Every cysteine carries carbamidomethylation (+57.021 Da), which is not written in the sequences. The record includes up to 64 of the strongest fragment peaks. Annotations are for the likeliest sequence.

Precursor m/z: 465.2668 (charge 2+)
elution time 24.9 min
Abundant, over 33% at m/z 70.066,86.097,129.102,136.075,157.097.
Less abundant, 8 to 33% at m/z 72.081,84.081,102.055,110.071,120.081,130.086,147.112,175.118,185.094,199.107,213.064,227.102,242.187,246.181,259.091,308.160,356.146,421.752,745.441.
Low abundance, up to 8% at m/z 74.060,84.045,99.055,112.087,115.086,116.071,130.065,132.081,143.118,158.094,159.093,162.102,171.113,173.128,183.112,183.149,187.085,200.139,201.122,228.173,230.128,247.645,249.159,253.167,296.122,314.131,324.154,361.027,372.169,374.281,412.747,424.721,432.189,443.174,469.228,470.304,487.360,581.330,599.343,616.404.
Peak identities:
- y1-H2O, 129.102
- imm. P, 70.066
- a2, 157.097
- imm. L/I, 86.097
- imm. K-NH3, 84.081
- y1, 147.112
- y7 2+, 421.752
- b2, 185.094
- y1-NH3, 130.086
- int. PE-CO, 199.107
- imm. V, 72.081
- int. PE, 227.102
- y2, 246.181
- int. LK, 242.187
- int. PEE, 356.146
- imm. E, 102.055
- int. EE, 259.091
- y6, 745.441
- y4, 487.360
- imm. E-H2O, 84.045
- y3, 374.281
- y5, 616.404
- y7-H2O 2+, 412.747
- int. PEEL, 469.228
- b3, 314.131
- b3-H2O, 296.122
- b4, 443.174
Peptide call: SPEELKVK
How sure: almost certain, 99%
Elemental formula: C41H72N10O14
Error: -4.2 ppm
Backbone bonds with an ion: 7 of 7
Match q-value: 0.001
Neutral mass: 928.519 Da
Peptide ends: one end was not made by the enzyme
Residues whose order the peaks leave open: none

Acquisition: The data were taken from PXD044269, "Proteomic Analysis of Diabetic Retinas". This one is from Mus musculus. Experimental condition: strain: C57BL/6J; material: retina; extract: global proteome (no glycan enrichment). Enzymatic digestion was performed using trypsin. Data were collected with HCD fragmentation on LTQ Orbitrap Velos.